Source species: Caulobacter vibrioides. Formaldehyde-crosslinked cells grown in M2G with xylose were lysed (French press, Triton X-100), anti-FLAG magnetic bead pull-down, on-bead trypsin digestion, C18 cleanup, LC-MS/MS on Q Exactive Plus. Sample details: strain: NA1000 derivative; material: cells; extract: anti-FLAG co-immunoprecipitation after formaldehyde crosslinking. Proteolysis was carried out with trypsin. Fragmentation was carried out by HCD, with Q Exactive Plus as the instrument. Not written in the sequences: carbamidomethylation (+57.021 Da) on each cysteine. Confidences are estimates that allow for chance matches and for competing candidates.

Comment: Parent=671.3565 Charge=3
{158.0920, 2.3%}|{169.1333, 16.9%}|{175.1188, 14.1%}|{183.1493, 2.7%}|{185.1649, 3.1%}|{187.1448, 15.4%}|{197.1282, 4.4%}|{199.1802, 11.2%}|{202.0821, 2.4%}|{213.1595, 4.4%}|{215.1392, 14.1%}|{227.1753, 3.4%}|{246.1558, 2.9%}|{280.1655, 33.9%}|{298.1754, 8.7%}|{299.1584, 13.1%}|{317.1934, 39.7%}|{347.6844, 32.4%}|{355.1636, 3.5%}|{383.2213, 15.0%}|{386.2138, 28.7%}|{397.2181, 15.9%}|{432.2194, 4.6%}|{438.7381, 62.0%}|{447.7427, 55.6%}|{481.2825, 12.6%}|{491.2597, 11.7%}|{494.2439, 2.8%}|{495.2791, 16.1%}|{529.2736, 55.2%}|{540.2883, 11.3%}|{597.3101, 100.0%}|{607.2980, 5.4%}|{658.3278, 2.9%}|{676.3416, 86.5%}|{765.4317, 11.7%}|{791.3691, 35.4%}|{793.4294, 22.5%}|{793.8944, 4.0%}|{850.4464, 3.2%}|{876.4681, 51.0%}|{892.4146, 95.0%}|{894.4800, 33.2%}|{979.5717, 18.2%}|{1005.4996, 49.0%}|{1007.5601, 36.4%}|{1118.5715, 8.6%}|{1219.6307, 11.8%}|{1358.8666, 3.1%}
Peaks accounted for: 175.1188 y1+ +R | 246.1558 y2+ +A | 317.1934 y3+ +A | 432.2194 y4+ +D | 529.2736 y5+ +P | 676.3416 y6+ +F | 791.3691 y7+ +D | 892.4146 y8+ +T | 1005.4996 y9+ +I | 1219.6307 y11+ +TL | 158.0920 b3++ +RSA | 386.2138 b4+ +A | 540.2883 b6+ +PG | 597.3101 b7+ +G | 299.1584 b7++ | 347.6844 b8++ +P | 793.4294 b9+ +V | 397.2181 b9++ | 894.4800 b10+ +T | 447.7427 b10++ | 1007.5601 b11+ +L | 658.3278 y6-H2O+ | 494.2439 y9-H2O++ | 876.4681 b10-H2O+ | 438.7381 b10-H2O++ | 495.2791 b11-H2O++ | 765.4317 a9+ | 979.5717 a11+ | 169.1333 internal PV-CO | 187.1448 internal TL-CO | 197.1282 internal PV | 199.1802 internal LI-CO | 215.1392 internal TL | 227.1753 internal LI | 280.1655 internal PVT-H2O | 298.1754 internal PVT | 355.1636 internal PDAA
Sequence: RSAAPGGPVTLITDFPDAAR, very strong, 99%
PTMs: none
Theoretical neutral mass: 2011.0487 Da
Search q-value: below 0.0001
Source protein: Probable cytosol aminopeptidase (pepA, A0A0H3C759)
Residues: 176-195
Organism: Caulobacter vibrioides
Neutral mass: 2011.048 Da
Order not fixed by the main ion series: R1-A3, P5-G6